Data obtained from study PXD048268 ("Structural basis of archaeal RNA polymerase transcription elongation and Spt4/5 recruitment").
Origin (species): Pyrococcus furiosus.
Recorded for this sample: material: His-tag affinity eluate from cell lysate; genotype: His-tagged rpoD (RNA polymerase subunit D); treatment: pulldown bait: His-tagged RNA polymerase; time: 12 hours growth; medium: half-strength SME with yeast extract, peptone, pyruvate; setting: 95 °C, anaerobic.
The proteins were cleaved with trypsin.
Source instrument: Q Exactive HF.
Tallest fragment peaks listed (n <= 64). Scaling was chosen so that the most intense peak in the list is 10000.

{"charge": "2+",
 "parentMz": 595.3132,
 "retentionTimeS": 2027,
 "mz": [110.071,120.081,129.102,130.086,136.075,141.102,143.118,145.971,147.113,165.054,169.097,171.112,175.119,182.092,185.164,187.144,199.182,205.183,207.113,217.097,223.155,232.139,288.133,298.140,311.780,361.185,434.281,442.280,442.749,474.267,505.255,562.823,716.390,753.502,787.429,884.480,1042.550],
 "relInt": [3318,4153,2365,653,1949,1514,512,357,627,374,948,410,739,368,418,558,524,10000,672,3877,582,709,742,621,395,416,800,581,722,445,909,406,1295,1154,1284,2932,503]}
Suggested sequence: FSAPAEIIEGR
Match confidence: 0.99
PTMs: none
Chemical formula: C53H84N14O17
Monoisotopic mass: 1188.6139 Da
Mass error: -1.7 ppm
Share of listed intensity explained: 39%
Bonds covered: 8 of 10
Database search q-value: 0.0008
From protein: Probable ribonuclease FAU-1 (fau-1, Q8U4Q7)
Location: 232-242
Neutral mass: 1188.612 Da
Stretches of unproven order: S2-A3, E6-I7
What each peak is:
immonium F 120.08
y(1) 175.12
a(2) 207.11
b(2)-18 217.10
y(2) 232.14
b(3)-18 288.13
internal PAE 298.14
y(3) 361.19
y(8)^2 442.75
y(4) 474.27
y(6) 716.39
y(7) 787.43
y(8) 884.48
y(10) 1042.55